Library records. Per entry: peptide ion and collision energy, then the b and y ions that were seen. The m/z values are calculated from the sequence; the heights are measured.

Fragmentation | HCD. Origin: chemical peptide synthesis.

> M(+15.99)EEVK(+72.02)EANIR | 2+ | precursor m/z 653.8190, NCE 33
```text
175.119;100 "y_1"
277.085;27 "b_2"
288.203;17 "y_2"
406.128;23 "b_3"
473.283;16 "y_4"
602.326;27 "y_5"
802.442;29 "y_6"
901.510;12 "y_7"
```

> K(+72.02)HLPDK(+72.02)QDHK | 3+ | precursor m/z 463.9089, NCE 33
```text
142.589;1 "y_2²⁺"
147.113;11 "y_1"
169.595;1 "b_2²⁺"
200.103;1 "y_3²⁺"
264.132;1 "y_4²⁺"
274.663;1 "b_4²⁺"
284.172;34 "y_2"
332.177;1 "b_5²⁺"
338.182;100 "b_2"
364.190;14 "y_5²⁺"
399.199;13 "y_3"
421.704;1 "y_6²⁺"
432.235;2 "b_6²⁺"
451.266;84 "b_3"
470.230;21 "y_7²⁺"
526.772;7 "y_8²⁺"
527.257;11 "y_4"
548.319;1 "b_4"
595.302;2 "y_9²⁺"
622.307;1 "b_9²⁺"
663.346;13 "b_5"
727.373;12 "y_5"
842.400;11 "y_6"
863.462;4 "b_6"
939.453;21 "y_7"
991.521;1 "b_7"
1052.537;1 "y_8"
1106.548;2 "b_8"
```

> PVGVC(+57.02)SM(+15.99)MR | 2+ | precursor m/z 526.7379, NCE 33
```text
175.119;47 "y_1"
197.128;96 "b_2"
254.150;100 "b_3"
306.159;6 "y_2"
353.218;21 "b_4"
540.227;32 "y_4"
856.347;20 "y_7"
```

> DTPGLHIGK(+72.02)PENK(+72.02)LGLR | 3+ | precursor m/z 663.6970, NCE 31
```text
175.119;46 "y_1"
217.082;58 "b_2"
229.658;1 "y_4²⁺"
288.203;10 "y_2"
329.716;1 "y_5²⁺"
345.224;35 "y_3"
371.156;9 "b_4"
386.737;3 "y_6²⁺"
451.259;2 "y_7²⁺"
458.309;45 "y_4"
496.264;4 "b_9²⁺"
499.785;48 "y_8²⁺"
609.312;1 "b_11²⁺"
621.299;12 "b_6"
628.354;1 "y_10²⁺"
658.425;22 "y_5"
734.383;7 "b_7"
753.425;7 "y_12²⁺"
766.391;2 "b_13²⁺"
772.468;38 "y_6"
791.405;6 "b_8"
838.478;3 "y_14²⁺"
887.005;100 "y_15²⁺"
901.510;5 "y_7"
991.521;14 "b_9"
998.563;88 "y_8"
1088.573;1 "b_10"
1198.679;2 "y_9"
1255.700;17 "y_10"
1331.659;3 "b_12"
1368.785;11 "y_11"
1505.844;1 "y_12"
```

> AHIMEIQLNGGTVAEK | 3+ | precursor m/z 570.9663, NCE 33
```text
147.113;11 "y_1"
209.103;16 "b_2"
223.634;1 "y_4²⁺"
274.158;1 "y_5²⁺"
276.155;8 "y_2"
322.187;15 "b_3"
347.193;26 "y_3"
388.201;37 "y_8²⁺"
446.261;11 "y_4"
547.309;7 "y_5"
604.330;12 "y_6"
661.352;48 "y_7"
775.394;100 "y_8"
820.427;1 "y_15²⁺"
```

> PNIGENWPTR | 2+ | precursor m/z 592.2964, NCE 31
```text
175.119;36 "y_1"
212.103;100 "b_2"
325.187;11 "b_3"
373.219;36 "y_3"
382.208;2 "b_4"
511.251;3 "b_5"
543.770;2 "y_9²⁺"
559.299;13 "y_4"
625.294;1 "b_6"
673.342;20 "y_5"
802.384;8 "y_6"
811.373;3 "b_7"
859.406;61 "y_7"
908.426;2 "b_8"
972.490;30 "y_8"
1086.533;39 "y_9"
```

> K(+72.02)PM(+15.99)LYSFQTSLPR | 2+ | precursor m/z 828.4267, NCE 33
```text
175.119;100 "y_1"
272.172;21 "y_2"
298.176;22 "b_2"
445.212;12 "b_3"
573.336;10 "y_5"
701.394;9 "y_6"
728.369;28 "y_12²⁺"
848.462;9 "y_7"
935.495;49 "y_8"
1098.558;71 "y_9"
1211.642;36 "y_10"
```

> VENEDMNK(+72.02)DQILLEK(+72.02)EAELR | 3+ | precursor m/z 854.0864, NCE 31
```text
175.119;71 "y_1"
229.118;40 "b_2"
288.203;51 "y_2"
343.161;33 "b_3"
409.224;7 "y_6²⁺"
417.246;31 "y_3"
472.204;18 "b_4"
488.283;37 "y_4"
516.719;4 "b_8²⁺"
530.288;10 "y_8²⁺"
574.232;18 "b_9²⁺"
586.830;4 "y_9²⁺"
587.231;11 "b_5"
617.325;43 "y_5"
638.262;16 "b_10²⁺"
694.804;15 "b_11²⁺"
751.346;12 "b_12²⁺"
764.914;8 "y_12²⁺"
817.441;62 "y_6"
832.314;10 "b_7"
946.484;70 "y_7"
1032.430;7 "b_8"
1036.988;4 "b_16²⁺"
1059.568;100 "y_8"
1109.549;9 "y_17²⁺"
1147.457;1 "b_9"
1172.652;69 "y_9"
1275.516;22 "b_10"
1388.600;2 "b_11"
1413.795;13 "y_11"
1501.684;5 "b_12"
1528.822;2 "y_12"
```

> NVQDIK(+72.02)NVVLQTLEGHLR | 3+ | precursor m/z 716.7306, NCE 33
```text
175.119;14 "y_1"
214.119;44 "b_2"
288.203;10 "y_2"
342.177;11 "b_3"
385.706;6 "b_6²⁺"
425.262;6 "y_3"
442.727;3 "b_7²⁺"
457.204;17 "b_4"
477.262;3 "y_8²⁺"
482.283;38 "y_4"
492.261;3 "b_8²⁺"
533.804;4 "y_9²⁺"
570.288;9 "b_5"
583.338;3 "y_10²⁺"
611.326;32 "y_5"
632.872;3 "y_11²⁺"
689.894;5 "y_12²⁺"
724.410;33 "y_6"
770.404;13 "b_6"
789.952;11 "y_13²⁺"
825.458;69 "y_7"
884.447;7 "b_7"
904.007;3 "y_15²⁺"
953.516;64 "y_8"
968.037;4 "y_16²⁺"
983.516;10 "b_8"
1066.600;100 "y_9"
1082.584;3 "b_9"
1165.669;68 "y_10"
1264.737;18 "y_11"
1378.780;30 "y_12"
1578.896;8 "y_13"
```

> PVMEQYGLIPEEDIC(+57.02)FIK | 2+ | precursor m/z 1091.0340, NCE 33
```text
147.113;10 "y_1"
197.128;44 "b_2"
260.197;8 "y_2"
328.169;16 "b_3"
407.265;8 "y_3"
457.212;25 "b_4"
567.296;26 "y_4"
585.270;25 "b_5"
680.380;17 "y_5"
748.333;7 "b_6"
795.407;8 "y_6"
805.355;9 "b_7"
918.439;20 "b_8"
924.450;9 "y_7"
1031.523;9 "b_9"
1150.545;100 "y_9"
1263.629;21 "y_10"
1376.713;5 "y_11"
1433.734;25 "y_12"
1596.798;13 "y_13"
```

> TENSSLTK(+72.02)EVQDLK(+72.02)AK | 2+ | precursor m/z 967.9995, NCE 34
```text
147.113;100 "y_1"
218.150;66 "y_2"
231.098;43 "b_2"
418.266;49 "y_3"
531.350;34 "y_4"
646.377;48 "y_5"
774.436;42 "y_6"
1416.794;44 "y_11"
```

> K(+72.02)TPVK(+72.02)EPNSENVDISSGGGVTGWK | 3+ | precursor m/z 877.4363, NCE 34
```text
147.113;32 "y_1"
302.171;40 "b_2"
333.192;10 "y_2"
390.214;30 "y_3"
399.224;10 "b_3"
491.261;42 "y_4"
498.292;30 "b_4"
647.351;15 "y_6"
698.408;20 "b_5"
704.373;13 "y_7"
761.394;35 "y_8"
827.451;48 "b_6"
848.425;49 "b_14²⁺"
848.426;49 "y_9"
935.457;100 "b_16²⁺"
935.458;100 "y_10"
1048.542;26 "y_11"
1163.569;62 "y_12"
1262.638;10 "y_13"
1368.664;21 "b_11"
1376.680;11 "y_14"
```